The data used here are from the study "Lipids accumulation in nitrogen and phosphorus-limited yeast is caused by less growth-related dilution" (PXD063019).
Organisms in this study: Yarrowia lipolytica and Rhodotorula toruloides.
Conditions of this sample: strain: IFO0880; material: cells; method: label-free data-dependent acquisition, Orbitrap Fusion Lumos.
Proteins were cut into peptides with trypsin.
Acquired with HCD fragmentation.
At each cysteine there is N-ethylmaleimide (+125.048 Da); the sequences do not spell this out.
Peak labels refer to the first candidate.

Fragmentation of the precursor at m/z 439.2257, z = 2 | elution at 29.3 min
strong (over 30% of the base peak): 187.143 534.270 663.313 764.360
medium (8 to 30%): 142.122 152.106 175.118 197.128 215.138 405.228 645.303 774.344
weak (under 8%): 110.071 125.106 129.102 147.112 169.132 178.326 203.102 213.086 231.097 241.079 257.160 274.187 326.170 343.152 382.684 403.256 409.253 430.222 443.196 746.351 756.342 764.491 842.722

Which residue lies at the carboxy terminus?
Arginine, written R.

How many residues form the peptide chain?
Peptide length = 7 residues.

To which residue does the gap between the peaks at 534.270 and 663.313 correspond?
Gap: 129.043 | Match: glutamate (E) | Residue mass: 129.043

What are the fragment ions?
175.118: y1 +R, 274.187: y2 +V, 405.228: y3 +M, 534.270: y4 +E, 663.313: y5 +E, 764.360: y6 +T, 382.684: y6^2+, 215.138: b2 +LT, 257.160: y2-NH3, 645.303: y5-H2O, 746.351: y6-H2O, 197.128: b2-H2O, 326.170: b3-H2O, 187.143: a2, 430.222: precursor-H2O^2+, 203.102: internal TE-CO, 213.086: internal TE-H2O, 231.097: internal TE

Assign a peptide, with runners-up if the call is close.
LTEEMVR, near certain, 99%

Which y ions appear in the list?
y1, y2, y3, y4, y5 and y6.